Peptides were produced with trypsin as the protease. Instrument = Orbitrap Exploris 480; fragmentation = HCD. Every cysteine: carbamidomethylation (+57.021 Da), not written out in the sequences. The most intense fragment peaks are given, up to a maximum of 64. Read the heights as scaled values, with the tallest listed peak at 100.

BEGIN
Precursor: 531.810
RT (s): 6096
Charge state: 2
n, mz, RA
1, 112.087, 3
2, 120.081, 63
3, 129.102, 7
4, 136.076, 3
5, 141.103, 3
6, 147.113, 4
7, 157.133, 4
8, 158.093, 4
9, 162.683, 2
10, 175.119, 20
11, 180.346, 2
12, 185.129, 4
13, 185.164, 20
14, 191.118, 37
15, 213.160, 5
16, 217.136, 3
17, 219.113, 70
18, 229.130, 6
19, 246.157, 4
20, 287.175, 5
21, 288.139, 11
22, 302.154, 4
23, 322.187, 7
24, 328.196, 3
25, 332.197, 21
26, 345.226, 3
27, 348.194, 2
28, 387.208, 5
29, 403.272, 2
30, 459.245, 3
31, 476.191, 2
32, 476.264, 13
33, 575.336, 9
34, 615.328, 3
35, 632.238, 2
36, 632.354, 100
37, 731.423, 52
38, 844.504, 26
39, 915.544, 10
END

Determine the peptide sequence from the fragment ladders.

The precursor has m/z 531.810 and charge 2+, which gives a neutral mass of 1061.605 Da.

y series | from C-terminus | start H2O + H+ (19.018):
y1 175.119: +156.101 = R
y2 246.157: +71.038 = A
y3 345.226: +99.069 = V
y4 476.264: +131.038 = M
y5 575.336: +99.072 = V
y6 632.354: +57.018 = G
y7 731.423: +99.069 = V
y8 844.504: +113.081 = L/I
y9 915.544: +71.040 = A
MH+ exceeds the last y ion by 147.07, corresponding to F

b ions: N-terminus first, starting mass one proton (1.007):
b2 219.113: +218.106 = possibly A + F
b3 332.197: +113.084 = L/I

For the matched peptide, FALVGVMVAR, the calculated mass is 1061.606 Da. Telling L from I takes more than these masses.

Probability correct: 99%
Peak assignments:
imm. R-NH3	112.087
imm. F	120.081
int(AL-CO)	157.133
y(1)-NH3	158.093
y(1)	175.119
int(AL)	185.129
int(LV-CO)	185.164
a(2)	191.118
int(LV)	213.160
b(2)	219.113
y(2)-NH3	229.130
y(2)	246.157
int(GVM)	288.139
int(MVA)	302.154
y(3)-NH3	328.196
b(3)	332.197
y(3)	345.226
int(VGVM)	387.208
y(4)	476.264
y(5)	575.336
y(6)-NH3	615.328
y(6)	632.354
y(7)	731.423
y(8)	844.504
y(9)	915.544